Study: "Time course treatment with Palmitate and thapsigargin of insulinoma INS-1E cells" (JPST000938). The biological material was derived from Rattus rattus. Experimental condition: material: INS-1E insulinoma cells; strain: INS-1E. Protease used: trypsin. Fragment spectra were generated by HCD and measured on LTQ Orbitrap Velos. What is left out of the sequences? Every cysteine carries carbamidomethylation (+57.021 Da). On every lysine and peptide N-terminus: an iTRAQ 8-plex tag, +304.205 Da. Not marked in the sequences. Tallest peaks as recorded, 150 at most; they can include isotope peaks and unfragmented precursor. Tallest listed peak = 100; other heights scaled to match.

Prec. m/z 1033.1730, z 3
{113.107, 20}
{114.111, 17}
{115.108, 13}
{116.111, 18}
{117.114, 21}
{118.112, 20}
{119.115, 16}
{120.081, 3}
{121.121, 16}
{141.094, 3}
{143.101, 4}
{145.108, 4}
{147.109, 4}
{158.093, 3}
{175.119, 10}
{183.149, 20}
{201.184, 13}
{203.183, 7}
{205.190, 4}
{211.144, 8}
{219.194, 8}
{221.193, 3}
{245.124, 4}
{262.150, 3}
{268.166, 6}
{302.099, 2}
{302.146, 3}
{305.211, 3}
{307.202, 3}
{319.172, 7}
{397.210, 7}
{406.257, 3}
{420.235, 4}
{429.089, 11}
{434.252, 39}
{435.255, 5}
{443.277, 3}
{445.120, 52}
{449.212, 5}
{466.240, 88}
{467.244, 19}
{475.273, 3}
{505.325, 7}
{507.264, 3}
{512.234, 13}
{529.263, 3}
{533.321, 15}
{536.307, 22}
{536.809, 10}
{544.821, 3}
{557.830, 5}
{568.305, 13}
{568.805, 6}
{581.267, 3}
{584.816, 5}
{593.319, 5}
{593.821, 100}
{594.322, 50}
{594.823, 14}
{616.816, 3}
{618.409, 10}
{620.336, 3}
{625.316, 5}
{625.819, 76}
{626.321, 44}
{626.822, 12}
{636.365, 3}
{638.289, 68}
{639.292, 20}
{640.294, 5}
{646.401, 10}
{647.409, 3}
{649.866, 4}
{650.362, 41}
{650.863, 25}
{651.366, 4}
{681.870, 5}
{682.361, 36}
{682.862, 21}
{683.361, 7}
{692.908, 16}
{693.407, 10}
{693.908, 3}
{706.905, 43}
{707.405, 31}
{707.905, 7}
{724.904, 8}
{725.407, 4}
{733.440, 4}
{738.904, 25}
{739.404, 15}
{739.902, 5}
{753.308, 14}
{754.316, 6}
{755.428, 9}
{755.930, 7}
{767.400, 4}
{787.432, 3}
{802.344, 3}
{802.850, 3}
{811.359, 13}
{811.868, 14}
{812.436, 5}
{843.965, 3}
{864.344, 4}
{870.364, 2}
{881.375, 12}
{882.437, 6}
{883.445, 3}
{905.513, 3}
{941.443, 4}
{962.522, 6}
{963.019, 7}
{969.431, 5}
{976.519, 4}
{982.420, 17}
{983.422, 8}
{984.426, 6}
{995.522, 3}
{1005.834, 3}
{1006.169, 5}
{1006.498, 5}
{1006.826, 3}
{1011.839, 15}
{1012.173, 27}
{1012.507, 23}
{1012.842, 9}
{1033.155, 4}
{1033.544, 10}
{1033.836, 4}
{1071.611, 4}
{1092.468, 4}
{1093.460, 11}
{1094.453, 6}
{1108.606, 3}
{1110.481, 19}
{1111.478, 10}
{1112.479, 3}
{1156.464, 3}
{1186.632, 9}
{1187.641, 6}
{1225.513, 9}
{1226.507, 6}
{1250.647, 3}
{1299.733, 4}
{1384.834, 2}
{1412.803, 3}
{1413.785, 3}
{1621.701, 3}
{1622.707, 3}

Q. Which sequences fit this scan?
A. EVIM(ox)RADDLLPLGEDQTQDGDFGSR [confident]

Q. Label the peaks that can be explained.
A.
ion	m/z
reporter ion	113.107
reporter ion	114.111
reporter ion	115.108
reporter ion	116.111
reporter ion	117.114
reporter ion	118.112
reporter ion	119.115
reporter ion	121.121
y1-NH3	158.093
y1	175.119
LP-CO internal	183.149
LP internal	211.144
y2-NH3	245.124
y2	262.150
PLG internal	268.166
ADD internal	302.099
y3-NH3	302.146
intact tag	305.211
y3	319.172
PLGE internal	397.210
a1	406.257
b1	434.252
b1 isotope	435.255
y4-NH3	449.212
y4	466.240
y4 isotope	467.244
b5 2+	475.273
a2	505.325
PLGED internal	512.234
b2	533.321
b7 2+	568.305
b7 2+ isotope	568.805
y5	581.267
b8-H2O 2+	616.816
a3	618.409
b8 2+	625.819
b8 2+ isotope	626.321
b8 2+ 2nd isotope	626.822
y6	638.289
y6 isotope	639.292
PLGEDQ internal	640.294
b3	646.401
b3 isotope	647.409
b9 2+	682.361
b9 2+ isotope	682.862
b9 2+ 2nd isotope	683.361
b10 2+	738.904
b10 2+ isotope	739.404
b10 2+ 2nd isotope	739.902
y7	753.308
y7 isotope	754.316
b11 2+	787.432
y15-H2O 2+	802.344
y15-H2O 2+ isotope	802.850
y15 2+	811.359
y15 2+ isotope	811.868
b12 2+	843.965
y8-NH3	864.344
y8	881.375
y9	982.420
y9 isotope	983.422
y9 2nd isotope	984.426
parent-CH4SO 3+	1011.839
parent-CH4SO 3+ isotope	1012.173
parent-CH4SO 3+ 2nd isotope	1012.507
parent-CH4SO 3+ 3rd isotope	1012.842
b7-CH4SO	1071.611
y10-H2O	1092.468
y10-NH3	1093.460
y10-NH3 isotope	1094.453
y10	1110.481
y10 isotope	1111.478
y10 2nd isotope	1112.479
b8-CH4SO	1186.632
b8-CH4SO isotope	1187.641
y11	1225.513
y11 isotope	1226.507
b8	1250.647
b9-CH4SO	1299.733
b10-CH4SO	1412.803
b10-CH4SO isotope	1413.785
y15	1621.701
y15 isotope	1622.707